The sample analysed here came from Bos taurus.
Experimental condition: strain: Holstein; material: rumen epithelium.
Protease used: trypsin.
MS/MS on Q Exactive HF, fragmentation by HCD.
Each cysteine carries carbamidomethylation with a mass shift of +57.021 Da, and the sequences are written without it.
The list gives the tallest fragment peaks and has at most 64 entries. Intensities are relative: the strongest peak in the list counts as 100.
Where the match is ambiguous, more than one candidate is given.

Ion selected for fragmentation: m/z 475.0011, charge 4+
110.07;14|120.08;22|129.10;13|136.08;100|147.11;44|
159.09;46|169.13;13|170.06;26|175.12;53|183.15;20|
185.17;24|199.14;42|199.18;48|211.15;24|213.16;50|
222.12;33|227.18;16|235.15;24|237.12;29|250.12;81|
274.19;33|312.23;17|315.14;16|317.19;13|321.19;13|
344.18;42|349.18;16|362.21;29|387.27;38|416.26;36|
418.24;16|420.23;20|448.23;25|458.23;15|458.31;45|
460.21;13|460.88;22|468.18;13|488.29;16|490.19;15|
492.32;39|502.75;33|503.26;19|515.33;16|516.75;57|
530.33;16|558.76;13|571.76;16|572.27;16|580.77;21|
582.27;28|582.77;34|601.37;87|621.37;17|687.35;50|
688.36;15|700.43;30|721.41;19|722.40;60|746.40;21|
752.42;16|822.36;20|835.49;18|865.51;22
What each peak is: [(136.08, "imm. Y"), (516.75, "b(9)++"), (175.12, "y(1)"), (458.31, "y(4)"), (387.27, "y(3)"), (274.19, "y(2)"), (582.27, "b(10)++"), (120.08, "imm. F"), (865.51, "y(7)"), (822.36, "b(7)"), (621.37, "y(5)"), (110.07, "imm. H"), (460.21, "b(8)++")]
ID: DSTHFPHPLMIYAIVR
How sure: 99%
Also possible: none
Molecular formula: C88H133N23O22S
Share of listed intensity explained: 25%
Cleavages seen: 9 of 15
From protein: Calcium-activated chloride channel regulator 2 (CLCA2, A0A3Q1LZW2)
Neutral mass: 1895.975 Da
Stretches of unproven order: D1-H7